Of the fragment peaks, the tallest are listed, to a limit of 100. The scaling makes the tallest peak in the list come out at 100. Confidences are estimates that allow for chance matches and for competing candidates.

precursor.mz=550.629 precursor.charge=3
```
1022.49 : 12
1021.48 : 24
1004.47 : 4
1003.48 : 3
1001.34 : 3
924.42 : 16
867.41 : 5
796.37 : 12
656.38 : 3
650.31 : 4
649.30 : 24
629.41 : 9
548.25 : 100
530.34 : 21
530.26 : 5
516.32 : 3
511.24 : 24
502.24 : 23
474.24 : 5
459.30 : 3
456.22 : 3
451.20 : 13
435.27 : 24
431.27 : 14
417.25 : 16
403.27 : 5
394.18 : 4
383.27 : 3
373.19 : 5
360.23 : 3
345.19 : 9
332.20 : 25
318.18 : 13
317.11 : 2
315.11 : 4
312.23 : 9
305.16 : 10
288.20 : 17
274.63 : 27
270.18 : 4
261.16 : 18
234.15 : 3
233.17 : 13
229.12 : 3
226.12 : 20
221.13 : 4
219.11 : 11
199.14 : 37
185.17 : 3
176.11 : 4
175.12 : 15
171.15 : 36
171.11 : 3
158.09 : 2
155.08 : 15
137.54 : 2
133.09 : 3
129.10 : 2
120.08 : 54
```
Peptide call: VVIFAVPGAFTPGC[Carbamidomethyl]SK, probability 99%
Calculated monoisotopic mass: 1648.8647 Da
Bond coverage: 13 of 15
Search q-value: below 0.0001
Protein: Peroxiredoxin-5 (NEZAVI_LOCUS15772, A0A9P0HV44)
Location: 61-76
Observed mass: 1648.865 Da
Peak annotations: y2 (234.15), y3 (394.18), y4 (451.20), y5 (548.25), y5(2+) (274.63), y6 (649.30), y7 (796.37), y8 (867.41), y9 (924.42), y10 (1021.48), y10(2+) (511.24), b2 (199.14), b3 (312.23), b4 (459.30), b5 (530.34), b6 (629.41), y1-18 (129.10), y10-18 (1003.48), y10-17 (1004.47), y10-18(2+) (502.24), a2 (171.15), internal-PG (155.08), internal-AV (171.11), internal-FA (219.11), internal-PGA (226.12), internal-IF-28 (233.17), internal-IF (261.16), internal-PGC[Carbamidomethyl] (315.11), internal-FAV (318.18), internal-IFA (332.20), internal-VIF (360.23), internal-PGAF (373.19), internal-VIFA (431.27), internal-PGAFT (474.24), imm(F) (120.08)

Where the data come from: Sampled organism(s): Nezara viridula. Salivary gland proteomes of two phytophagous stink bugs, the invasive brown marmorated stink bug and the native southern green stink bug, were characterised by LC-MS/MS to compare salivary protein functions relevant to plant-insect interactions. This part of the dataset holds the southern green stink bug sample. Proteins were proteolysed with trypsin. Spectra from Q Exactive Plus.